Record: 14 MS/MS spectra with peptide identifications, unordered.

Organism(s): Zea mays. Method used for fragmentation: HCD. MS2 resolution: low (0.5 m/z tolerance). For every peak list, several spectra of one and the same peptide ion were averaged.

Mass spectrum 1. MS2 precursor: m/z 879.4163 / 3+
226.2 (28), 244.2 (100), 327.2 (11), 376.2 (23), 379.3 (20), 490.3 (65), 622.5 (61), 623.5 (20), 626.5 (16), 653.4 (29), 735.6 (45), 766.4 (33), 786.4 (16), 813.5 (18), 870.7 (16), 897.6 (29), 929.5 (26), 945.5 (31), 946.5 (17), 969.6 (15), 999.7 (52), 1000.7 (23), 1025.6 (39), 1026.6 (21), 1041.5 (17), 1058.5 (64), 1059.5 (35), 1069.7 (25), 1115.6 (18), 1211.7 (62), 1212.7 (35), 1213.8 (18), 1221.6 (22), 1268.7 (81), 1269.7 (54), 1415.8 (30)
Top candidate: LPYNDYYEYFGPDYTLHIQPK
Conf.: 0.99
Labelled peaks:
  244.2 y2
  622.5 y5
  735.6 y6
  999.7 y8
  1211.7 y10
  1268.7 y11
  1415.8 y12
  766.4 b6
  929.5 b7
  1058.5 b8
  1221.6 b9
  226.2 y2-18
  1041.5 b8-17
  623.5 y5 13C
  1000.7 y8 13C
  1059.5 b8 13C
  1212.7 y10 13C
  1269.7 y11 13C

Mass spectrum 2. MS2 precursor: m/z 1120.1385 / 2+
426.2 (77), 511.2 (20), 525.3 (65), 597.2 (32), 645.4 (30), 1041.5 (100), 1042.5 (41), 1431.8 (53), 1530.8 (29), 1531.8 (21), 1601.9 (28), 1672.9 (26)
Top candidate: LGLAVLAAVNEFPALDVTALNK
Conf.: 0.90
Labelled peaks:
  645.4 y6
  1041.5 y10
  1431.8 y13
  1530.8 y14
  1601.9 y15
  1672.9 y16
  426.2 a5
  1042.5 y10 13C
  1531.8 y14 13C

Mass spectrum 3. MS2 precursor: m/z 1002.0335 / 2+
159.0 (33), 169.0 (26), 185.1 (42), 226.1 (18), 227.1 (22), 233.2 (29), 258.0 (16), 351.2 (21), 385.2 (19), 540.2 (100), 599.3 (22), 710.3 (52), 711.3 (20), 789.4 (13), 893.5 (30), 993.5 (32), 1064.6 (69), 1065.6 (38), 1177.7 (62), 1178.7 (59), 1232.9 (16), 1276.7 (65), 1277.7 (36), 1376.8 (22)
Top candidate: QGEIEAVVIATGVHTFFGK
Conf.: 0.90
Labelled peaks:
  351.2 y3
  599.3 y5
  993.5 y9
  1064.6 y10
  1177.7 y11
  1276.7 y12
  169.0 b2-17
  540.2 b5-17
  710.3 b7-17
  1376.8 a14
  711.3 b7-17 13C
  1065.6 y10 13C
  1277.7 y12 13C

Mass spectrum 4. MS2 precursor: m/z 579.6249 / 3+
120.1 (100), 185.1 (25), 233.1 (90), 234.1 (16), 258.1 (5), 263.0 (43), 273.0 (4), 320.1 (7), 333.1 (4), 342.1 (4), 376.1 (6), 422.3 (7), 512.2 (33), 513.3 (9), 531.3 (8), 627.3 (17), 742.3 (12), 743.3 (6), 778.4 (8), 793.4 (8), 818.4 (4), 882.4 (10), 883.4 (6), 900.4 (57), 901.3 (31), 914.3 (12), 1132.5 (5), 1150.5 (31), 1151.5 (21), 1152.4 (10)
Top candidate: LFVGGLSYGTDDHSLR
Conf.: 0.90
Labelled peaks:
  512.2 y4
  627.3 y5
  742.3 y6
  422.3 y7^2
  900.4 y8
  1150.5 y10
  882.4 y8-18
  1132.5 y10-18
  342.1 b3-18
  233.1 a2
  120.1 immonium F
  513.3 y4 13C
  743.3 y6 13C
  901.3 y8 13C
  1151.5 y10 13C

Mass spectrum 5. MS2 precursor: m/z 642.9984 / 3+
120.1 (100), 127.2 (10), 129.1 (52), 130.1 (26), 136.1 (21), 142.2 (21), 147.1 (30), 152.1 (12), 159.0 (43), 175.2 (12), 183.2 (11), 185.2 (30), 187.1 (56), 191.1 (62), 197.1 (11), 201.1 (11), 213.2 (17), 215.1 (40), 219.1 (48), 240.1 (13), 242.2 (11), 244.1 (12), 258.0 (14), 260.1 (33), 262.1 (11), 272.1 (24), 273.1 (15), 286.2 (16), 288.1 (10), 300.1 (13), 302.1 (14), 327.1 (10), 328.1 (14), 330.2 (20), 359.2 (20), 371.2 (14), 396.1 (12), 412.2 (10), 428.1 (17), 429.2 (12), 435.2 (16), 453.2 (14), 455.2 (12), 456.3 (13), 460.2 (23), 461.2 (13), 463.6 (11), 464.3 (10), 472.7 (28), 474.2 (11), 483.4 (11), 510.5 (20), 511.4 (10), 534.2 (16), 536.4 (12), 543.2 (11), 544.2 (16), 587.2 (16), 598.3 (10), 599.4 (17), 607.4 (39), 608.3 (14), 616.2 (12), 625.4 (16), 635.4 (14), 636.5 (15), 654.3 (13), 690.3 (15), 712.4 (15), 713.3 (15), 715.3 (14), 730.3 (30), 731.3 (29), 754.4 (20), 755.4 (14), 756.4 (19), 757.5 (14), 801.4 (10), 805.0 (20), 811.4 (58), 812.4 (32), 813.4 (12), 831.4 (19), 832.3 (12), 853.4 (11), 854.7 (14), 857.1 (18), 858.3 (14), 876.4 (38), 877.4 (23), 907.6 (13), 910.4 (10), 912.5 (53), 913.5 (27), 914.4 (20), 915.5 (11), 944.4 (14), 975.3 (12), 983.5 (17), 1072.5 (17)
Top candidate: LTDKEQNDATGFFTVIK
Conf.: 0.99
Labelled peaks:
  147.1 y1
  260.1 y2
  359.2 y3
  460.2 y4
  607.4 y5
  754.4 y6
  811.4 y7
  912.5 y8
  983.5 y9
  857.1 y15^2
  907.6 y16^2
  215.1 b2
  330.2 b3
  715.3 b6
  944.4 b8
  472.7 b8^2
  129.1 y1-18
  242.2 y2-18
  197.1 b2-18
  187.1 a2
  302.1 a3
  587.2 b5 or b11^2
  120.1 immonium F
  608.3 y5 13C
  812.4 y7 13C
  913.5 y8 13C

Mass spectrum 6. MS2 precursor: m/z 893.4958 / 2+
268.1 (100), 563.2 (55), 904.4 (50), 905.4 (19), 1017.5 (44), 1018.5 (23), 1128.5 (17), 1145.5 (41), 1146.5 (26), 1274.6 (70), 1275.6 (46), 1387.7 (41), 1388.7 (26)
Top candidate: LTALLEQLEVISEAEK
Conf.: 0.90
Labelled peaks:
  563.2 y5
  904.4 y8
  1017.5 y9
  1145.5 y10
  1274.6 y11
  1387.7 y12
  1128.5 y10-17
  268.1 b3-18
  905.4 y8 13C
  1018.5 y9 13C
  1146.5 y10 13C
  1275.6 y11 13C
  1388.7 y12 13C

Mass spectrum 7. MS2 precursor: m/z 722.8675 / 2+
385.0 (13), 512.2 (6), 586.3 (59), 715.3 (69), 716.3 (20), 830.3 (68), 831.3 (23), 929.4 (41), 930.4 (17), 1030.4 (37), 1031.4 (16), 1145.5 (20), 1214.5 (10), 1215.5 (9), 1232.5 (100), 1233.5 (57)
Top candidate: LVSDTVDEGPEKR
Conf.: 0.99
Labelled peaks:
  586.3 y5
  715.3 y6
  830.3 y7
  929.4 y8
  1030.4 y9
  1145.5 y10
  1232.5 y11
  512.2 y4-17
  1214.5 y11-18
  716.3 y6 13C
  831.3 y7 13C
  930.4 y8 13C
  1031.4 y9 13C
  1233.5 y11 13C

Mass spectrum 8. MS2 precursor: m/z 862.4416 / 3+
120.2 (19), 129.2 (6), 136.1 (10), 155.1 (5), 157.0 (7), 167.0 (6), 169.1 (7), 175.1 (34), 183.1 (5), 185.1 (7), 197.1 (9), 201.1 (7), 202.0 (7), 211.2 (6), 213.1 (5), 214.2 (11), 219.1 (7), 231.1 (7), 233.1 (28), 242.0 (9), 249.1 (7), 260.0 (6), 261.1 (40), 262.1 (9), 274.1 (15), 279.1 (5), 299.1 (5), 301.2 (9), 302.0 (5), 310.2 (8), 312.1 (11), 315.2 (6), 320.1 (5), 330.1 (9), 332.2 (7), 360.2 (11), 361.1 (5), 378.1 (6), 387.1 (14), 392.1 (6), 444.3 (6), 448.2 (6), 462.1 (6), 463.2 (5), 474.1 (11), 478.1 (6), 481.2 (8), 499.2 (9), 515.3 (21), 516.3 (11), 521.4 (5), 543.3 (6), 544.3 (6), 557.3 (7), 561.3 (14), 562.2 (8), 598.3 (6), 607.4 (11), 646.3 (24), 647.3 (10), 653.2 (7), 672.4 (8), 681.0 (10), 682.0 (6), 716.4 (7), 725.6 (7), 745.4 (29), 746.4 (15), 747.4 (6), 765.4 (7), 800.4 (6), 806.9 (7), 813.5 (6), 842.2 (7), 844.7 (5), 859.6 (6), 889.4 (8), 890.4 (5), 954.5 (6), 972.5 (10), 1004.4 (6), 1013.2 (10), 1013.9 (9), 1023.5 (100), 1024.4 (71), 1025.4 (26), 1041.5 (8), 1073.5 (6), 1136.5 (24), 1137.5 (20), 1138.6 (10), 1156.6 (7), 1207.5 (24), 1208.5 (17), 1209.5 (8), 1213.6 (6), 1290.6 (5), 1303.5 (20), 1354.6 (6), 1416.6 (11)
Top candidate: LFVNSPGGSLSATM[Oxidation]AIYDVMQLVR
Conf.: 0.99
Labelled peaks:
  175.1 y1
  274.1 y2
  387.1 y3
  515.3 y4
  646.3 y5
  745.4 y6
  1023.5 y8
  1136.5 y9
  1207.5 y10
  1354.6 y11
  1013.2 y19^2
  261.1 b2
  360.2 b3
  474.1 b4
  561.3 b5
  972.5 b10
  1156.6 b22^2
  157.0 y1-18
  543.3 b5-18
  954.5 b10-18
  1041.5 b11-18
  1213.6 b13-18
  607.4 b13-18^2
  681.0 b14-18^2
  233.1 a2
  332.2 a3
  120.2 immonium F
  136.1 immonium Y
  647.3 y5 13C
  746.4 y6 13C
  1024.4 y8 13C
  1137.5 y9 13C
  1208.5 y10 13C

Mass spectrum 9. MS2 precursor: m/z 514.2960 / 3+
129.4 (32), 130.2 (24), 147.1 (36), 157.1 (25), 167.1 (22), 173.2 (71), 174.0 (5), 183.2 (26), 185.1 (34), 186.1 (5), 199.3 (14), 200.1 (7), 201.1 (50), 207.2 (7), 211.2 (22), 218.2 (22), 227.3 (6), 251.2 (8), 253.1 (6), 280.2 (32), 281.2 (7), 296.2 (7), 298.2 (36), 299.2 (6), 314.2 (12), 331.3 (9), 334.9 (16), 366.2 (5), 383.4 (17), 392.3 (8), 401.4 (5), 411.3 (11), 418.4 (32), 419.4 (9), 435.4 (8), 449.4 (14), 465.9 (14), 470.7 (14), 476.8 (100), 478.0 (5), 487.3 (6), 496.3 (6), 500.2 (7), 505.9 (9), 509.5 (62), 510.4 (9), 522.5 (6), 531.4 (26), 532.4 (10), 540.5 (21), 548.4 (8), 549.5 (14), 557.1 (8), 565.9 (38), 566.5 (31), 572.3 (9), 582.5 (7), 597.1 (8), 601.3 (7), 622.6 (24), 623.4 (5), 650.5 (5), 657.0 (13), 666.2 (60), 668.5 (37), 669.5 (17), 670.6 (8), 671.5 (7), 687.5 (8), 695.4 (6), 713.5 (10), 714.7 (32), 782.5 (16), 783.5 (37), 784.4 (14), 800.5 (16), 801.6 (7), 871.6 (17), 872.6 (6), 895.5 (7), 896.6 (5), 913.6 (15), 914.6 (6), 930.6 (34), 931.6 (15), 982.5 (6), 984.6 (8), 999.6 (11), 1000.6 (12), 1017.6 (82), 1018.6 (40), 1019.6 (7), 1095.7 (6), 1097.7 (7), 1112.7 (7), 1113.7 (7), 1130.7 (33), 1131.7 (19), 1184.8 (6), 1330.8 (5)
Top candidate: LPSLLSFDHLSLAK
Conf.: 0.99
Labelled peaks:
  147.1 y1
  218.2 y2
  331.3 y3
  418.4 y4
  531.4 y5
  668.5 y6
  334.9 y6^2
  783.5 y7
  392.3 y7^2
  930.6 y8
  465.9 y8^2
  1017.6 y9
  509.5 y9^2
  1130.7 y10
  565.9 y10^2
  622.6 y11^2
  1330.8 y12
  666.2 y12^2
  714.7 y13^2
  476.8 y13^3
  211.2 b2
  298.2 b3
  411.3 b4
  505.9 b9^2
  314.2 y3-17
  401.4 y4-17
  650.5 y6-18
  913.6 y8-17
  999.6 y9-18
  1000.6 y9-17
  1112.7 y10-18
  1113.7 y10-17
  557.1 y10-18^2
  657.0 y12-18^2
  280.2 b3-18
  183.2 a2
  383.4 a4 or y7-18^2
  419.4 y4 13C
  532.4 y5 13C
  669.5 y6 13C
  784.4 y7 13C
  914.6 y8-17 13C
  931.6 y8 13C
  1018.6 y9 13C
  1131.7 y10 13C

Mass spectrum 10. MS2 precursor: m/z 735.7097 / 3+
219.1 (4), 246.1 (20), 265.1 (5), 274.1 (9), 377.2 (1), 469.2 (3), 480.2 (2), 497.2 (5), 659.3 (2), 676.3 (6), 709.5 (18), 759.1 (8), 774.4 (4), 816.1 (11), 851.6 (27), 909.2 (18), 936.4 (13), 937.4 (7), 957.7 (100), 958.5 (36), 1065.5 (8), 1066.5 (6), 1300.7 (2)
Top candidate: QYPDANVLLVTVTDEESRR
Conf.: 0.90
Labelled peaks:
  676.3 y5
  709.5 y12^2
  759.1 y13^2
  816.1 y14^2
  851.6 y15^2
  909.2 y16^2
  957.7 y17^2
  774.4 y6-17
  274.1 b2-18 or y4^2

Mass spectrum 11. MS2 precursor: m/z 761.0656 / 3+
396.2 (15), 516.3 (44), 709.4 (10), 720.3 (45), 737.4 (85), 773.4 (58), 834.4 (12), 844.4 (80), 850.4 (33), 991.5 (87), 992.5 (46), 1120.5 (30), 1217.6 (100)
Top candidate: NPNLANLLVDPEFAQEIIDR
Conf.: 0.90
Labelled peaks:
  516.3 y4
  773.4 y6
  844.4 y7
  991.5 y8
  1120.5 y9
  1217.6 y10
  737.4 b7
  850.4 b8
  720.3 b7-17
  709.4 a7
  992.5 y8 13C

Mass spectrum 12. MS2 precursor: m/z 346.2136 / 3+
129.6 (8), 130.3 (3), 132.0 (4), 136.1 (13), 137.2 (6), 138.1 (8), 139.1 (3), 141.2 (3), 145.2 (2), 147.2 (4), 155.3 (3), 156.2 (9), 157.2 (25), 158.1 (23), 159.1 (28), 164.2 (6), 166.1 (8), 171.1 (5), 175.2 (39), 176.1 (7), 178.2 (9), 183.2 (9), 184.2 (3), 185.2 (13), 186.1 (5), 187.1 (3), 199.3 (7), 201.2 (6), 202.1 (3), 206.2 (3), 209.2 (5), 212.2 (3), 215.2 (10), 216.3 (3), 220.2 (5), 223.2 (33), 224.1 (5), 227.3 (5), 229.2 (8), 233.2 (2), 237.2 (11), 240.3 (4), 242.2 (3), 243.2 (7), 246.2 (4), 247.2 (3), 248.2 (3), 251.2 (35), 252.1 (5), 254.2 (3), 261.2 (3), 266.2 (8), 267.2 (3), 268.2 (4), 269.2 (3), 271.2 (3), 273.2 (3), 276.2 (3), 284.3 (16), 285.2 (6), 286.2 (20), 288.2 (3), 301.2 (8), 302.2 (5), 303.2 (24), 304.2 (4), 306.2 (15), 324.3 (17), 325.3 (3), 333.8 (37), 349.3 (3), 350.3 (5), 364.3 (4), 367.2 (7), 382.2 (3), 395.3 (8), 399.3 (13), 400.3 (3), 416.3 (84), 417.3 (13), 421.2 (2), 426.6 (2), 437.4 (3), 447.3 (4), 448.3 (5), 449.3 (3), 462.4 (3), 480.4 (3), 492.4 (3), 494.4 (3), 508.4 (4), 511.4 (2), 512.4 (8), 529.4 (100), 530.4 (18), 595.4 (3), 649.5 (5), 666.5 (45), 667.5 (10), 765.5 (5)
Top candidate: LASVHLLGAR
Conf.: 0.99
Labelled peaks:
  175.2 y1
  246.2 y2
  303.2 y3
  416.3 y4
  529.4 y5
  666.5 y6
  333.8 y6^2
  223.2 y6^3
  765.5 y7
  185.2 b2
  508.4 b5
  229.2 y2-17
  286.2 y3-17
  399.3 y4-17
  157.2 a2 or y1-18
  400.3 y4-17 13C
  417.3 y4 13C
  530.4 y5 13C
  667.5 y6 13C

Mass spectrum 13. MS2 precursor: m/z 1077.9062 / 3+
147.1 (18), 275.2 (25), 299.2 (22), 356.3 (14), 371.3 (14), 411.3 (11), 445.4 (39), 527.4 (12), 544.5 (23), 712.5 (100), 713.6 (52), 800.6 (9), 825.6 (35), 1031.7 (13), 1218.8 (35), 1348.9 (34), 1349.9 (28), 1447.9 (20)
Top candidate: LAGGVGMVLANTAQSGEEVVADSHLLPAVAVGAK
Conf.: 0.90
Labelled peaks:
  147.1 y1
  275.2 y3
  445.4 y5
  544.5 y6
  712.5 y8
  825.6 y9
  1348.9 y14
  1447.9 y15
  299.2 b4
  356.3 y4-18
  527.4 y6-17
  713.6 y8 13C
  1349.9 y14 13C

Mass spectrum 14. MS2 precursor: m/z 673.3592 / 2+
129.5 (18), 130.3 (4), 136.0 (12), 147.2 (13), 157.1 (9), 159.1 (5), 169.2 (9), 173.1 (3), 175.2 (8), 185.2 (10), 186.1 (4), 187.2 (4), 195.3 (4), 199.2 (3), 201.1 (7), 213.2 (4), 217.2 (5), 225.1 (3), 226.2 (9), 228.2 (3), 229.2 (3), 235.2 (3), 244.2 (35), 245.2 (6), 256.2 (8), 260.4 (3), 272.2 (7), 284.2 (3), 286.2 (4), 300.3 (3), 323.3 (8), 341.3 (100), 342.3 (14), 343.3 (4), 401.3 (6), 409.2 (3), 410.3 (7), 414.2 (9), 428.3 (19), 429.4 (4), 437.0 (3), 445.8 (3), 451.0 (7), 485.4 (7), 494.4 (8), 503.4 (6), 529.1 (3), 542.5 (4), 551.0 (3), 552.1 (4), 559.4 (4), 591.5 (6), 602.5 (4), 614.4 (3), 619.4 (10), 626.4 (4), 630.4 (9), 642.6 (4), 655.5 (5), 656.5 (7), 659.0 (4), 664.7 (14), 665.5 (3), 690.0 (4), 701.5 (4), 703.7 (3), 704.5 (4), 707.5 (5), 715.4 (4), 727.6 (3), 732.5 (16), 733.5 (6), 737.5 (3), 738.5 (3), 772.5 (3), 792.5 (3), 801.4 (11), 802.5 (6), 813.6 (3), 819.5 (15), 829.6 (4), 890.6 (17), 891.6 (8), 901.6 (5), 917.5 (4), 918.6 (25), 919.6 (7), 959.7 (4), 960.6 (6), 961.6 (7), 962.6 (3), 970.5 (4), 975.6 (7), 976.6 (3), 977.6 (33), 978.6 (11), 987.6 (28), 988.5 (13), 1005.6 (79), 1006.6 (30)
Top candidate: REGFELSVSPPK
Conf.: 0.99
Labelled peaks:
  147.2 y1
  244.2 y2
  341.3 y3
  428.3 y4
  614.4 y6
  286.2 b2
  343.3 b3
  619.4 b5
  732.5 b6
  819.5 b7
  918.6 b8
  1005.6 b9
  226.2 y2-18
  323.3 y3-18
  715.4 b6-17
  801.4 b7-18
  901.6 b8-17
  987.6 b9-18
  890.6 a8
  977.6 a9
  664.7 p-18^2
  429.4 y4 13C
  733.5 b6 13C
  919.6 b8 13C
  1006.6 b9 13C